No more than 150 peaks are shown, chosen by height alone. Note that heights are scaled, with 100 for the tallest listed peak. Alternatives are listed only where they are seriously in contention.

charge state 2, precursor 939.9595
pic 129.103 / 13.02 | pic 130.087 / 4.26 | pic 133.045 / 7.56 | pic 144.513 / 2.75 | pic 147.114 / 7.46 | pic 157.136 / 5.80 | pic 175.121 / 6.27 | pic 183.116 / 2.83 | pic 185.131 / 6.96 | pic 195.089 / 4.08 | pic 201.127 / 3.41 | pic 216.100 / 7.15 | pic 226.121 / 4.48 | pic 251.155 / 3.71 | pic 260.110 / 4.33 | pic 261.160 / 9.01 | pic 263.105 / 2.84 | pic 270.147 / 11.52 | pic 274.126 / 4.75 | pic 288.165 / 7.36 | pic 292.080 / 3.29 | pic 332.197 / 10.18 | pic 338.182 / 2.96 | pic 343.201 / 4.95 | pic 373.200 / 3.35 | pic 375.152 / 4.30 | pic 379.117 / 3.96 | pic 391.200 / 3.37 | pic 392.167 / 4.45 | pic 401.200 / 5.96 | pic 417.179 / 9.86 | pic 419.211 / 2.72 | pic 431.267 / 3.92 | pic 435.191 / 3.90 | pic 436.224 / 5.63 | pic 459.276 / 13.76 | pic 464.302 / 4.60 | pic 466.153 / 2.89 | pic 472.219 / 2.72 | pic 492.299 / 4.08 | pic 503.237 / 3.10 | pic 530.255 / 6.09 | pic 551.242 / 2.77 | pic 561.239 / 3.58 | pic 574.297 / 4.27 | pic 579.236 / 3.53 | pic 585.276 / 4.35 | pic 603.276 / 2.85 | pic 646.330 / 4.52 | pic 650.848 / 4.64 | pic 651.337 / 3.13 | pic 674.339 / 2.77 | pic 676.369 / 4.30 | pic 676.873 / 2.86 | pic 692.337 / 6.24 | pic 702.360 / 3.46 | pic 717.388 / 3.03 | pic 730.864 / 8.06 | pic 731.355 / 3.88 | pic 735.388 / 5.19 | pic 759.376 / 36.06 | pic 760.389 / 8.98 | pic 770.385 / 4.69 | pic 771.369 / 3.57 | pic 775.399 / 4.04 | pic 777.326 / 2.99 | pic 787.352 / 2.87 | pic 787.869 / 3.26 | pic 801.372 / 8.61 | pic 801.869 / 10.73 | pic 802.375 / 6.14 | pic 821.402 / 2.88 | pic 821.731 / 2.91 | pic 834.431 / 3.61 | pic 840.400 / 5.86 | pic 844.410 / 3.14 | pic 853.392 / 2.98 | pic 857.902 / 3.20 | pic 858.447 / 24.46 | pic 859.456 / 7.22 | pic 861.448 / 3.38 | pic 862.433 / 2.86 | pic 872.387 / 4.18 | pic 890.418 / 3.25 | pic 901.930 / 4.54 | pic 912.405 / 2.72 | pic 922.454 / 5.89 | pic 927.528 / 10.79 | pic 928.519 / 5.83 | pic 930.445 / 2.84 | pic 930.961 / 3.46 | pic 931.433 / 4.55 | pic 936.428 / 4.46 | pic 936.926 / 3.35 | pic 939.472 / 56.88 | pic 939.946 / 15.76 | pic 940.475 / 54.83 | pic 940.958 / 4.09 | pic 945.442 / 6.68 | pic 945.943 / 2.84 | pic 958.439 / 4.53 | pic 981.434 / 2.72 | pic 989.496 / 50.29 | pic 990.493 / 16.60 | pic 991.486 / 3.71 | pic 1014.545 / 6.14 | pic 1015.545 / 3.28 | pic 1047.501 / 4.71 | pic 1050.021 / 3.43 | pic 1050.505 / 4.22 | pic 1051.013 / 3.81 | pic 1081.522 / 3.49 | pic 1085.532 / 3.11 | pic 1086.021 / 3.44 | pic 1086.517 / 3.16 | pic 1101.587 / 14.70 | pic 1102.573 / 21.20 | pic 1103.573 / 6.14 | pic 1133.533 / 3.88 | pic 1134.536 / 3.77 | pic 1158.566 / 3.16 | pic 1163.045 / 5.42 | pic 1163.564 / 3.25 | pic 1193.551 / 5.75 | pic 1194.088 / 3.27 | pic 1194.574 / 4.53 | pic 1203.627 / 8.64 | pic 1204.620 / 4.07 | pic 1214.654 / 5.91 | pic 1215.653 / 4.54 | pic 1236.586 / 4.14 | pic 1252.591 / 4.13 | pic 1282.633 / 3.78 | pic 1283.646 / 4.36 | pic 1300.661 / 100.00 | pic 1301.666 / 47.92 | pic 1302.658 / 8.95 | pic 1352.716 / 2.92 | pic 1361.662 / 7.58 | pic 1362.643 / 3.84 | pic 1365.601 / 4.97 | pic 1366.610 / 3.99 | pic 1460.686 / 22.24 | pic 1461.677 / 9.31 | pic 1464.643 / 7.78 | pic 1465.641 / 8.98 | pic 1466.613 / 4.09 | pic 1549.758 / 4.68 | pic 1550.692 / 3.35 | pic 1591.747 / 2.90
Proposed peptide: LSSMC[Carbamidomethyl]PTIMVGQDGQVR
Estimated confidence: 0.99
PTMs: carbamidomethylation on C5
Precursor error: +13.1 ppm
Matched intensity: 42%
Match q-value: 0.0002
Cleavage: one end was not made by the enzyme
Residues the ladder does not order: L1-S2, G14-V16
Matched peaks: y12 (1300.661), y9 (989.496), y12 13C (1301.666), y7 (759.376), y8 (858.447), y13 (1460.686), y10 (1102.573), y9 13C (990.493), y4 (459.276), b3-H2O (270.147), y13 13C (1461.677), y12 13C2 (1302.658), y11 (1203.627), y13++ (730.864), Imm-C(cam) (133.045), y8 13C (859.456), y1 (175.121), y10 13C (1103.573), y12++ (650.848), parent-NH3++ (931.433), y12-NH3 (1283.646), y5 (574.297), b8-H2O (872.387), y11 13C (1204.620), int SMC[Carbamidomethyl] (379.117), y12-H2O (1282.633), b5 (579.236), y6 (702.360), parent-H2O++ (930.961), b2 (201.127), int MC[Carbamidomethyl] (292.080), y14-NH3++ (787.869), b8 (890.418), y10-NH3 (1085.532), b7 (777.326), y14 (1591.747), b2-H2O (183.116)

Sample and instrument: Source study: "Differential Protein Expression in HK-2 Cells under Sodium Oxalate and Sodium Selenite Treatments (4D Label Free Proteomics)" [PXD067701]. Source species: Homo sapiens. Sample conditions: strain: HK-2; material: cells. enzyme=trypsin. The mass spectrometer used was Q Exactive, with HCD as the fragmentation method.